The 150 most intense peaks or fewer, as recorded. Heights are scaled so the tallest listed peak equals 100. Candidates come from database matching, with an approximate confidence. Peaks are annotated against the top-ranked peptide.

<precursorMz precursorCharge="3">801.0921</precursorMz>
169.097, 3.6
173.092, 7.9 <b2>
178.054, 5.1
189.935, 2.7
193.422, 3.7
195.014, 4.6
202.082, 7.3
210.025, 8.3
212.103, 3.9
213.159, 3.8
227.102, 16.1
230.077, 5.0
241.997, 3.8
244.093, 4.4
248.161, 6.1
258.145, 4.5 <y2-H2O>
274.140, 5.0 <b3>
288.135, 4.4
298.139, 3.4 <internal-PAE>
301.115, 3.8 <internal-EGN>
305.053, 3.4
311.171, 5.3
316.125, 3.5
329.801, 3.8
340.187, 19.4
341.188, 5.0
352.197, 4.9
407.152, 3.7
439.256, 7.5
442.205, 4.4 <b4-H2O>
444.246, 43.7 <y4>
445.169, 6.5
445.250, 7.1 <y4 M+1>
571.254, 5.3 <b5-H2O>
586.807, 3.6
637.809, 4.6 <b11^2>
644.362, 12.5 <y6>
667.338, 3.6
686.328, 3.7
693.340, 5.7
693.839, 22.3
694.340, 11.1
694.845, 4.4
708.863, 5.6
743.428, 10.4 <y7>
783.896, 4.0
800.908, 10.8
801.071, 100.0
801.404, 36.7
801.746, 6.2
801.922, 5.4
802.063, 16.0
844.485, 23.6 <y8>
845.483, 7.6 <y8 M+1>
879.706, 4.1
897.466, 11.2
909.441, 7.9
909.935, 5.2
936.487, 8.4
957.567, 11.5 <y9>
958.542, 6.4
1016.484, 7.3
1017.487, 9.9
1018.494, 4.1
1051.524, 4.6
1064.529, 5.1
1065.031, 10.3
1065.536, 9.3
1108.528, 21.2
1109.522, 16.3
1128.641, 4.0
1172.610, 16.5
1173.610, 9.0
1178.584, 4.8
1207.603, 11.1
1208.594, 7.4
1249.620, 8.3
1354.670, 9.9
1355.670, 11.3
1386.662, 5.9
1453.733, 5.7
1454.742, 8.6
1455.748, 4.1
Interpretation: TATWEKKEGNEGLLTVTVPAEK
Chance of being right: 90%
Modified residues: none | Calculated monoisotopic mass: 2400.2537 Da | Intensity explained: 20% | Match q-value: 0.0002 | Protein's organism: Staphylococcus aureus

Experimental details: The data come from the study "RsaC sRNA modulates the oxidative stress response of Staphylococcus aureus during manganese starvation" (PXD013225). Sample from Staphylococcus aureus. The study examines how the atypical small RNA RsaC of Staphylococcus aureus controls the oxidative stress response, manganese import and nutritional immunity. Label-free proteomics compared cytoplasmic proteins of tested strains grown for 6 h in BHI or in manganese-depleted (chelex-treated) BHI with or without added MnCl2. The sample: material: cytoplasmic proteins; method: label-free nanoLC-MS/MS. Enzyme: trypsin.